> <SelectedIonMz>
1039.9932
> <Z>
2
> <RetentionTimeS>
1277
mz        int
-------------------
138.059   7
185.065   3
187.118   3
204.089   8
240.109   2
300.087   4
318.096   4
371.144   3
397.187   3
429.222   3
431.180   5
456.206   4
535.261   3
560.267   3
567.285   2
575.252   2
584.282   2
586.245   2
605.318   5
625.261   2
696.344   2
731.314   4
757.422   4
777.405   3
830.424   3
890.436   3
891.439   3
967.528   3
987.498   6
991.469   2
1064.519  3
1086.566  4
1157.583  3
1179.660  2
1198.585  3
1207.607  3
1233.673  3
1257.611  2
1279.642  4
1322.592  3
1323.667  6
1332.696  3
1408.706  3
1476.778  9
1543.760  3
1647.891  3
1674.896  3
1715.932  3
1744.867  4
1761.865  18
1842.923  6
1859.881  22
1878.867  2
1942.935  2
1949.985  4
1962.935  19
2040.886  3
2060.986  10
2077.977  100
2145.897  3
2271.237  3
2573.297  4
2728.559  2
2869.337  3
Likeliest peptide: DSDVGEYRAVTELGRPDAE
ID confidence: 0.90
Theoretical neutral mass: 2077.9552 Da | Mass error: +8.0 ppm | Share of listed intensity explained: 25% | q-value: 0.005 | Source protein: HLA class II histocompatibility antigen, DR beta 5 chain (HLA-DRB5, Q30154) | Species: Homo sapiens | Observed mass: 2077.972 Da
Assigned peaks:
mz,ion
300.087,b3-H2O
318.096,b3
431.180,y4
535.261,y10-NH3++
987.498,y9
1086.566,y10
1157.583,y11
1322.592,b12
1476.778,y13
1744.867,y16-NH3
1761.865,y16
1842.923,b17-H2O
1859.881,y17-NH3

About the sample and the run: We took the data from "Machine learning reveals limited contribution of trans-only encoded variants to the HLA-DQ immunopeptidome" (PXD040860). The material is from Homo sapiens. Conditions of this sample: run type: fraction series; strain: IHW09100; material: HLA-homozygous B lymphoblastoid cells; medium: RPMI with 15% fetal bovine serum and sodium pyruvate; extract: HLA-DQ-bound peptides (SPVL3 antibody affinity eluate); fraction: RP-HPLC fraction 20. Enzyme field: none; sample not digested. For these measurements the instrument was TripleTOF 5600.